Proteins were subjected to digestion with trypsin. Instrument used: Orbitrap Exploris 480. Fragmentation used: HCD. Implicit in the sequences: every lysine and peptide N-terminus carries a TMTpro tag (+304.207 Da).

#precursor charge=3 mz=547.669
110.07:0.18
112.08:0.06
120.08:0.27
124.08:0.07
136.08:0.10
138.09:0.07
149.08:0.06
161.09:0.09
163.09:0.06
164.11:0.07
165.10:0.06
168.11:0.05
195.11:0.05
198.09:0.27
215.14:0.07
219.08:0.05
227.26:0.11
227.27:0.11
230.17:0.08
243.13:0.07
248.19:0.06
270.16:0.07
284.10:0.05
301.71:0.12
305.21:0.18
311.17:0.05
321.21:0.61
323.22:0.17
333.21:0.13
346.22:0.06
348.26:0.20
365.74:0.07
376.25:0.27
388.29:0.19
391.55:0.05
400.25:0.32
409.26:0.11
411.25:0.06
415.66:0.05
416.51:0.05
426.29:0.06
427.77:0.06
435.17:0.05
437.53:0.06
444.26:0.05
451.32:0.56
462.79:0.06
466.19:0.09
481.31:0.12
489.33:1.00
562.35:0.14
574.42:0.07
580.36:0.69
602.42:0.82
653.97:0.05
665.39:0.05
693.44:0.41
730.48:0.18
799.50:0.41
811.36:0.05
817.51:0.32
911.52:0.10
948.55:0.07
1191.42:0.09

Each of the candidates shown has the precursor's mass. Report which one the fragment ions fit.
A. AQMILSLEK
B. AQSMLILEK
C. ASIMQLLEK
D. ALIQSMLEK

Option D. Ion types: b and y; matched: 5 for A, 5 for B, 5 for C and 10 for D.

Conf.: 0.99
Fragment annotation: {"215.14": "int(LE-CO)", "219.08": "int(SM)", "243.13": "int(LE)", "305.21": "cleaved tag", "348.26": "a1+", "376.25": "b1+", "451.32": "y1+", "489.33": "b2+", "562.35": "y2-H2O+", "574.42": "a3+", "580.36": "y2+", "602.42": "b3+", "693.44": "y3+", "730.48": "b4+", "799.50": "b5-H2O+", "817.51": "b5+", "911.52": "y5+", "948.55": "b6+"}